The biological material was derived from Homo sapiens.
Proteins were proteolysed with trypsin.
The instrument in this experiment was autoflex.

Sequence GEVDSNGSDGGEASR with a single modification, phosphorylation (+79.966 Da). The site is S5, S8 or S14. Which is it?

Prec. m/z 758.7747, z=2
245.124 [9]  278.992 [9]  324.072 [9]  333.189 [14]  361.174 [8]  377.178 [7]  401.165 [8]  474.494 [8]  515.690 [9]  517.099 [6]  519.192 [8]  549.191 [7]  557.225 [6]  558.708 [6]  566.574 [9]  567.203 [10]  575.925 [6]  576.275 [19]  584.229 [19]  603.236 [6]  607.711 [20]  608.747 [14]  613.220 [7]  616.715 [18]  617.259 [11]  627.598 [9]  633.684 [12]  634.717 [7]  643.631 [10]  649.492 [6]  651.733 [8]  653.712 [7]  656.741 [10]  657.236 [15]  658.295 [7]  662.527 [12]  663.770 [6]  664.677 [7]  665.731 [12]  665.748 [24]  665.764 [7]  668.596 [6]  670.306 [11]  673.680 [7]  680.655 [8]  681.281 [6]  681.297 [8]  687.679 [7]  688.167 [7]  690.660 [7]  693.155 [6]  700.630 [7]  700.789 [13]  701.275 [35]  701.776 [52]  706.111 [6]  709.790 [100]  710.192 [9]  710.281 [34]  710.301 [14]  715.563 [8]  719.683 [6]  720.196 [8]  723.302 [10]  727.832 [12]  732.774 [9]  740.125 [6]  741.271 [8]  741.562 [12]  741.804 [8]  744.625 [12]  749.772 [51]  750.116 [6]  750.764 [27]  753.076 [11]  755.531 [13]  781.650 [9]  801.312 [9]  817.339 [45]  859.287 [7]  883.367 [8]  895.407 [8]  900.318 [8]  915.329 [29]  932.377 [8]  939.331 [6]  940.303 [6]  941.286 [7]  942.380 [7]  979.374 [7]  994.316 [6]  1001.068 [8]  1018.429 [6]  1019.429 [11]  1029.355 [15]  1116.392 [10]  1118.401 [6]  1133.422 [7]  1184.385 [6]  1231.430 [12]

The peptide is GEVDSNGS(+79.97)DGGEASR, with the modification on S8. With the modification on S8 there is a fit to y9 at 915.329 and y10 at 1029.355; with it on S5 there is not. S8 accounts for y3 at 333.189, y6 at 576.275 and b9 at 941.286, which S14 cannot do.

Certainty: near certain, 99%
Peak identities:
333.19 y3
576.28 y6
915.33 y9
1029.36 y10
1116.39 y11
558.71 y11 2+
1231.43 y12
665.75 y13 2+
401.17 b4
941.29 b9
1184.39 b12
245.12 y2-NH3
817.34 y9-H3PO4
1018.43 y11-H3PO4
607.71 y12-NH3 2+
656.74 y13-H2O 2+
657.24 y13-NH3 2+
681.28 y14-H3PO4 2+
584.23 b6-H2O
900.32 b10-H3PO4
709.79 p-H3PO4 2+
749.77 p-H2O 2+